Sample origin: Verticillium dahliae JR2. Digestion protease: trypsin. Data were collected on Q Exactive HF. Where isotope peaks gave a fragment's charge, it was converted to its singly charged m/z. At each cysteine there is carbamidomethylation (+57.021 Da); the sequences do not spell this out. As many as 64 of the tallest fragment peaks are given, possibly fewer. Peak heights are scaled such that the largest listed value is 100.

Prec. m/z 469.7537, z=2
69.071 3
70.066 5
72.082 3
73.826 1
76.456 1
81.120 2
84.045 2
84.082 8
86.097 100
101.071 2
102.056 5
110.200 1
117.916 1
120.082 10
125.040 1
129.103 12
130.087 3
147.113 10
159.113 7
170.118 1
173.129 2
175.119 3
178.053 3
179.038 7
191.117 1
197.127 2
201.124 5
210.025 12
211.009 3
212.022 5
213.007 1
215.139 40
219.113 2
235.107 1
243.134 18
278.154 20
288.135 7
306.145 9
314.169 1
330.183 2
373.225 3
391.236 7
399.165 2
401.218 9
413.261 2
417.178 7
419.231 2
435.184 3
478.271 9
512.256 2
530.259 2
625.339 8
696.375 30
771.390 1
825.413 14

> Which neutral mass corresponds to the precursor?
(m/z − 1.00728) × 2 = 937.493 Da.

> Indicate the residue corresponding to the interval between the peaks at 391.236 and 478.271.
The gap equals 87.035 and corresponds to serine (S), which has a residue mass of 87.032.

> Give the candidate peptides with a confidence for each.
IEAFSIMK
How sure: secure
Could also be: none found

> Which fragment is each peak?
y1 = 147.113, y2 = 278.154, y3 = 391.236, y4 = 478.271, y5 = 625.339, y6 = 696.375, y7 = 825.413, b2 = 243.134, b3 = 314.169, y1-H2O = 129.103, y1-NH3 = 130.087, y3-H2O = 373.225, b5-H2O = 530.259, a2 = 215.139, internal SI-CO = 173.129, internal AF-CO = 191.117, internal SI = 201.124, internal AF = 219.113, internal FS = 235.107, internal AFS-H2O = 288.135, internal AFS = 306.145, internal AFSI = 419.231, imm. E-H2O = 84.045, imm. K-NH3 = 84.082, imm. L/I = 86.097, imm. E = 102.056, imm. F = 120.082

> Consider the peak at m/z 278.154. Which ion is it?
mz=278.154; ion=y2; description=the last 2 residues (MK), charge 1+

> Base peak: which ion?
For m/z 86.097, the assignment is imm. L/I: the immonium ion of leucine or isoleucine.